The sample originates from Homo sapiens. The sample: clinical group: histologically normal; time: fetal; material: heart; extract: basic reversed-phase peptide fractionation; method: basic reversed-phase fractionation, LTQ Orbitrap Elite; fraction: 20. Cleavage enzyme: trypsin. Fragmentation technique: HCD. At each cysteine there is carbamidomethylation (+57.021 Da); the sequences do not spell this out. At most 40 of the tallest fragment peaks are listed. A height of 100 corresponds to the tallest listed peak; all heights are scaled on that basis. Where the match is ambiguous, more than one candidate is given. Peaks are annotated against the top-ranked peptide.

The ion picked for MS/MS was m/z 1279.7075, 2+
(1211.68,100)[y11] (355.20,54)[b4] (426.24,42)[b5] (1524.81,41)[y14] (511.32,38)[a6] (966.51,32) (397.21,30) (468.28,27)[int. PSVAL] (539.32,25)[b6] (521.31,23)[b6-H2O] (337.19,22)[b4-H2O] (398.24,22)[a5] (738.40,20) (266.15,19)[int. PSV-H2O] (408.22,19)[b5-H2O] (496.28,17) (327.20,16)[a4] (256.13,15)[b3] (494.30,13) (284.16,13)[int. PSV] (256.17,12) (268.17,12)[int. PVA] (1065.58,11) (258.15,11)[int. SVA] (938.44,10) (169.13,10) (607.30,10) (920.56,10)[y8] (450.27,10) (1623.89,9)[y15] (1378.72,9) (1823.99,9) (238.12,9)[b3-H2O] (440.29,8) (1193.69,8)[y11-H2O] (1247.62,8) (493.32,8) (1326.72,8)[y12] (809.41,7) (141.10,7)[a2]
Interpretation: APSVALPVAQVPTDPGHFSVLLDVK selected as M+1 (0.75); else APSVALPVAQ[+0.9840]VPTDPGHFSVLLDVK (0.15)
The 1 Da shift has two readings: isotope or deamidation.
From protein: Heat shock protein beta-6 (HSPB6, O14558)